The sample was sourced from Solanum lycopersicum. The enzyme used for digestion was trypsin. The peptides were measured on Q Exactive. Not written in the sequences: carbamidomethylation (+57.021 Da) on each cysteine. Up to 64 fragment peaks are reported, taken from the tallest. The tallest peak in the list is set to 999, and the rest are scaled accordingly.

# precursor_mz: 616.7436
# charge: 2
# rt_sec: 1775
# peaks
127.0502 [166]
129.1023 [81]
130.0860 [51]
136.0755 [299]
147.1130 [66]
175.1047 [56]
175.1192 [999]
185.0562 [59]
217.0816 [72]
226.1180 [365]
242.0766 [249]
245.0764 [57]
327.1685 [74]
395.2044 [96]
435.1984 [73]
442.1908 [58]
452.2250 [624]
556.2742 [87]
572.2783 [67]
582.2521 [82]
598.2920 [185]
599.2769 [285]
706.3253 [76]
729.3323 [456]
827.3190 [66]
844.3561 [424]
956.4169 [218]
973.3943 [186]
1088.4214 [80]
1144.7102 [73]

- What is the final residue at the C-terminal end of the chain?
  It is arginine (R).

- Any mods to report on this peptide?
  No, none.

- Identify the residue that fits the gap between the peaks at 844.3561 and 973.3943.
  Between the peaks lies a gap of 129.0382, matching glutamate (E), for which the residue mass is 129.0426.

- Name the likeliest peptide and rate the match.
  GSDEDNYGGYR (prob. 99%)

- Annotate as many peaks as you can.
  127.0502,b2-18
136.0755,Imm-Y
175.1192,y1
217.0816,internal DE-28
242.0766,b3-18
245.0764,internal DE
395.2044,y3
435.1984,y4-17
452.2250,y4
729.3323,y6
844.3561,y7
973.3943,y8
1088.4214,y9

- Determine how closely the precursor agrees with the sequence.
  Against the calculated m/z of 616.7444, the error is -1.2 ppm.